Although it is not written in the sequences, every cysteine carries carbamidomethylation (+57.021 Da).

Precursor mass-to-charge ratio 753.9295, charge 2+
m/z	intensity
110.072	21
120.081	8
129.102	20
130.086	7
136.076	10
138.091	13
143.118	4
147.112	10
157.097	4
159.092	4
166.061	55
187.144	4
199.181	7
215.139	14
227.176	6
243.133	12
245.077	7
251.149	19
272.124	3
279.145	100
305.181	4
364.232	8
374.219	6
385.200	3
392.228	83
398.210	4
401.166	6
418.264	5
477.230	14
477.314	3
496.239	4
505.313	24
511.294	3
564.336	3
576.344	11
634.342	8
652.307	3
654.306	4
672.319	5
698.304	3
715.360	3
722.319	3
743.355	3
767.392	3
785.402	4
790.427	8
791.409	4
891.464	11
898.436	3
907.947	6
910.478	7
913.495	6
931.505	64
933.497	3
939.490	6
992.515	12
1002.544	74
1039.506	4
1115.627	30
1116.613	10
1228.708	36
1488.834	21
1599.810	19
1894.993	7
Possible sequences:
  (+27.99)-HILIAPTVSESALK	90%
Molecular formula: C68H115N17O21
Neutral mass: 1505.844 Da
Order not fixed by the main ion series: P6-V8, S9-E10, S11-L13
Identified fragments: y1 +K = 147.112; y4 +SAL = 418.264; y6 +SE = 634.342; y9 +PTV = 931.505; y10 +A = 1002.544; y11 +I = 1115.627; y12 +L = 1228.708; b1 +(+27.99)-H = 166.061; b2 +I = 279.145; b3 +L = 392.228; b4 +I = 505.313; b5 +A = 576.344; y1-H2O = 129.102; y1-NH3 = 130.086; y9-H2O = 913.495; b3-H2O = 374.219; a2 = 251.149; a3 = 364.232; a4 = 477.314; IL-CO internal = 199.181; IL internal = 227.176; immonium H = 110.072

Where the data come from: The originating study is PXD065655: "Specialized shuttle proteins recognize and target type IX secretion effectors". Sample source (organism): Flavobacterium johnsoniae. The sample: strain: CJ1827 (streptomycin-resistant derivative of ATCC 17061); material: cell lysate; medium: Casitone Yeast Extract (CYE); extract: anti-GFP co-immunoprecipitation after DSSO cross-linking. Digestion of the proteins employed trypsin. For these measurements the instrument was Q Exactive Plus. Note that fragments of known charge are reported as if singly charged.